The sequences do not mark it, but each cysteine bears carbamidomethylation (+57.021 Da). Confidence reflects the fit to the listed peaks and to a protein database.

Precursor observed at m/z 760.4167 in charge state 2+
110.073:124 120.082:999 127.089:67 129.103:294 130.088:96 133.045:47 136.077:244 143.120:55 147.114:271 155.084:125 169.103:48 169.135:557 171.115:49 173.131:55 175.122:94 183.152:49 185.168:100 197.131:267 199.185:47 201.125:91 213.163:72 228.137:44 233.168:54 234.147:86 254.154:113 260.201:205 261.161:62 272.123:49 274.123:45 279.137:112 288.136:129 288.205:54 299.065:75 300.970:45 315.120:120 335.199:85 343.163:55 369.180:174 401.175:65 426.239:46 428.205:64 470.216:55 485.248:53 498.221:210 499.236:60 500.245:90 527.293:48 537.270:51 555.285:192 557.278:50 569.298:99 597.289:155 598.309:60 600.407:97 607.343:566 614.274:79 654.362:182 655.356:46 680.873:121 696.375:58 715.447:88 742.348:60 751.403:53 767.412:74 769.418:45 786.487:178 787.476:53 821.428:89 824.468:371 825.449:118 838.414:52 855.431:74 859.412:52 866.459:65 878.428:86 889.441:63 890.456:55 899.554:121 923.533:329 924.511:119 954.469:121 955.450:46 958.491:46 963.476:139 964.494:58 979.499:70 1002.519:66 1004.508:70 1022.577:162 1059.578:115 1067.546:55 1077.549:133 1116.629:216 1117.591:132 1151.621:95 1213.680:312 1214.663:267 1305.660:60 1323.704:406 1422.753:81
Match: PVGDEVVGIVGYTSK
Est. probability: 99%
Precursor mass error: +17.0 ppm
Explained intensity: 38%
Organism: Homo sapiens
Neutral mass: 1518.819 Da
Termini: one end was not made by the enzyme
Peaks accounted for:
y1	147.11
y2	234.15
y3	335.20
y5	555.29
y6	654.36
y8	824.47
y9	923.53
y10	1022.58
y11	1151.62
y13	1323.70
y14	1422.75
b2	197.13
b3	254.15
b4	369.18
b5	498.22
b6	597.29
b7	696.38
b9	866.46
y1-H2O	129.10
y1-NH3	130.09
y5-H2O	537.27
y13-H2O	1305.66
a2	169.14
a6	569.30
precursor-H2O++	751.40
Y immonium	136.08

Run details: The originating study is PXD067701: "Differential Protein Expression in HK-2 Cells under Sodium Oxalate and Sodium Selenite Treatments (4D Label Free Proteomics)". Sample organism: Homo sapiens. Sample conditions: strain: HK-2; material: cells; treatment: sodium oxalate. Peptides were produced with trypsin as the protease. Instrument and fragmentation method: Q Exactive, HCD.